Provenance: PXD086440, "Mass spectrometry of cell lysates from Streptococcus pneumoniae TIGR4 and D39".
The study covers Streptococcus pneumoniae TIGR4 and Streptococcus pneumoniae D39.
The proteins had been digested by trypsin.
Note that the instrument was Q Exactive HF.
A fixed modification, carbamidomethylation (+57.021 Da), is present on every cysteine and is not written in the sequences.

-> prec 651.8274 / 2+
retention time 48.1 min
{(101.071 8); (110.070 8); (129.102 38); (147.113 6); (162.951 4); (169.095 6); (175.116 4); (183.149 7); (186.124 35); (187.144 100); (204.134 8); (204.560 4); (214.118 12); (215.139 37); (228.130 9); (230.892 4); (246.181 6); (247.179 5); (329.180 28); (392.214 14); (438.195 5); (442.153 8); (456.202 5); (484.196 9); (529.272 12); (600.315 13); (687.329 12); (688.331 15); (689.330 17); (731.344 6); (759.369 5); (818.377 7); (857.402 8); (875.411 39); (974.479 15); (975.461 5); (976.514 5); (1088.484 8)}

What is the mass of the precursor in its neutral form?
1301.640 Da, i.e. (m/z − 1.00728) × 2.

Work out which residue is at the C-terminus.
Lysine (K)

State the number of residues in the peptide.
The peptide is 13 residues long.

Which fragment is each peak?
110.07,immonium H
129.10,y1-H2O
147.11,y1
186.12,y2-H2O
187.14,a2
204.13,y2
214.12,int(NV)
215.14,b2
329.18,b3
392.21,y4
529.27,y5
600.32,y6
731.34,y7
818.38,y8
857.40,y9-H2O
875.41,y9
974.48,y10

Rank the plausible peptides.
TLNVGSMAHSTGK, 0.99

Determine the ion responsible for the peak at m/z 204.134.
The peak at m/z 204.134 is the ion y2, which here means the last 2 residues (GK), charge 1+.

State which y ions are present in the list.
y1, y2, y4, y5, y6, y7, y8, y9 and y10.

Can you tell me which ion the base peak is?
The signal at m/z 187.144 is annotated a2: the first 2 residues (TL), charge 1+, minus CO.